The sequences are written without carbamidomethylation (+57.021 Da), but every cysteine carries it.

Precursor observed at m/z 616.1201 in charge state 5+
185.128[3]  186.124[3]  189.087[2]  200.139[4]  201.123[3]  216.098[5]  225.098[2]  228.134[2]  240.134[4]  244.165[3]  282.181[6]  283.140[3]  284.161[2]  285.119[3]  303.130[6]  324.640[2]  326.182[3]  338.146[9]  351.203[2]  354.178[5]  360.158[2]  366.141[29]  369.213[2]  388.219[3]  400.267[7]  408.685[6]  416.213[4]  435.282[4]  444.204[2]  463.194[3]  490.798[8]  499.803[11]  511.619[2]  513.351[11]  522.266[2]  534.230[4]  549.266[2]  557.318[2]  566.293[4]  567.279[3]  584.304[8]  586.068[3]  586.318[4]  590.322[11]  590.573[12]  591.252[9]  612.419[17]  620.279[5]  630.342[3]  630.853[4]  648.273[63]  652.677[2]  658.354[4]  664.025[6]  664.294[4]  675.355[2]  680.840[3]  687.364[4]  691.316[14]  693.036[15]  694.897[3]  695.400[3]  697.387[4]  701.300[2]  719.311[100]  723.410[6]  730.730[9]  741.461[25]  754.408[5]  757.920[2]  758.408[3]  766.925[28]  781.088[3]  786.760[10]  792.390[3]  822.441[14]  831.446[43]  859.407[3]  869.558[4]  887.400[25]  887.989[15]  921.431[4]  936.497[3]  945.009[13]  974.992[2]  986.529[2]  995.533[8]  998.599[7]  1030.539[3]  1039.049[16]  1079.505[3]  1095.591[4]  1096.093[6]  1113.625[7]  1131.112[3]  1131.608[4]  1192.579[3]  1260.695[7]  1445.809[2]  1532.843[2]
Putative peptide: (ac)-ADHPAGGAPALSTNIESGKFDEKEVIRPK 99%
Modified residues: acetylation on the N-terminus; Elemental formula: C134H214N38O45; Precursor mass error: +0.5 ppm; Matched intensity: 88%; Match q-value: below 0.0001; Measured neutral mass: 3075.564 Da; Stretches of unproven order: A1-H3, P28-K29
Matched peaks: {"185.13": "int(AL)", "186.12": "int(GK)", "189.09": "int(ST)", "200.14": "int(NI-CO)", "201.12": "int(LS)", "216.10": "int(TN)", "228.13": "int(NI)", "240.13": "int(APA)", "244.17": "y2", "282.18": "int(PAL)", "283.14": "int(PAGG)", "285.12": "int(STN-H2O)", "303.13": "int(STN)", "324.64": "b7++", "338.15": "a3", "354.18": "int(PAGGA)", "360.16": "b8++", "366.14": "b3", "369.21": "int(PALS)", "400.27": "y3", "408.69": "b9++", "416.21": "int(LSTN)", "435.28": "y7++", "444.20": "b10++", "463.19": "b4", "490.80": "y8-H2O++", "499.80": "y8++", "511.62": "y13+++", "513.35": "y4", "534.23": "b5", "557.32": "y9++", "584.30": "int(PALSTN)", "591.25": "b6", "612.42": "y5", "620.28": "a7", "630.34": "y16+++", "630.85": "y10++", "648.27": "b7", "664.03": "y17+++", "691.32": "a8", "693.04": "y18+++", "694.90": "y11++", "695.40": "y11++ iso1", "701.30": "b8-H2O", "719.31": "b8", "723.41": "y12++", "730.73": "y19+++", "741.46": "y6", "754.41": "y20+++", "757.92": "y13-H2O++", "758.41": "y13-NH3++", "766.93": "y13++", "786.76": "y21+++", "822.44": "y14-H2O++", "831.45": "y14++", "859.41": "a10", "869.56": "y7", "887.40": "b10", "887.99": "y15++", "936.50": "y16-NH3++", "945.01": "y16++", "986.53": "y17-H2O++", "995.53": "y17++", "998.60": "y8", "1030.54": "y18-NH3++", "1039.05": "y18++", "1095.59": "y19++", "1096.09": "y19++ iso1", "1113.63": "y9", "1131.11": "y20++", "1131.61": "y20++ iso1", "1260.70": "y10", "1445.81": "y12", "1532.84": "y13"}

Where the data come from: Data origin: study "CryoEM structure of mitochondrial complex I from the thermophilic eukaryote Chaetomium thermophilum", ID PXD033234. Biological source: Thermochaetoides thermophila. Conditions of this sample: material: purified mitochondrial complex I. Digestion: trypsin. Instrument used: Orbitrap Fusion Lumos. Fragmentation used: HCD.